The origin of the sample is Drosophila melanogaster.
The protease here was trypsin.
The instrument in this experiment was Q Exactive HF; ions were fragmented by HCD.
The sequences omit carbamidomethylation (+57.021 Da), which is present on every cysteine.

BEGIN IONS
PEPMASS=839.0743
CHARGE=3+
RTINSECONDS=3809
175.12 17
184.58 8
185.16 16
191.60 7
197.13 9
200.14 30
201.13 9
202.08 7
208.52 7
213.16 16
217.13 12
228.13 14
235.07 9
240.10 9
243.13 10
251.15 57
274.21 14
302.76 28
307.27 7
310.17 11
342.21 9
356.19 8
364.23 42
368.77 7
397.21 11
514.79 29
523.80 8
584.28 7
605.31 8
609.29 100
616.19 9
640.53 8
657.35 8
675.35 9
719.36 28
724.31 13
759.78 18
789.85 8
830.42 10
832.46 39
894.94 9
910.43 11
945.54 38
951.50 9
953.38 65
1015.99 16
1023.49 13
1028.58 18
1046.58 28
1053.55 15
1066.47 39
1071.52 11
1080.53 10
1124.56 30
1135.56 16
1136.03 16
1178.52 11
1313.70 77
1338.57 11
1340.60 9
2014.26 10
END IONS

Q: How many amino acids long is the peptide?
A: Residues: 22.

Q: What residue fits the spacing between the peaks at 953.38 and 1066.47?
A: A residue mass of 113.08, that of leucine or isoleucine (L/I), matches the observed gap of 113.09.

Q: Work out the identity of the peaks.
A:
m/z 310.17: y2
m/z 356.19: internal-QLN
m/z 364.23: internal-LLH
m/z 397.21: y3
m/z 514.79: b9-H2O(2+)
m/z 523.80: b9(2+)
m/z 609.29: y5
m/z 719.36: b6
m/z 724.31: y6
m/z 830.42: b15-NH3(2+)
m/z 832.46: b7
m/z 945.54: b8
m/z 953.38: y8
m/z 1028.58: b9-H2O
m/z 1046.58: b9
m/z 1066.47: y9
m/z 1338.57: y12

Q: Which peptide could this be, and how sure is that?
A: PLLHEELITMGSQLNDDPDSYK (99%)

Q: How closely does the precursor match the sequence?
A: The error is +2.5 ppm, given a calculated m/z of 839.0722.

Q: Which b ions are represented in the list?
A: b6, b7, b8 and b9.

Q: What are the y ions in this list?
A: y2, y3, y5, y6, y8, y9 and y12.

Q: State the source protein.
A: Uncharacterized protein, isoform A (lincRNA.S5087, Q9VUC9), residues 57 to 78.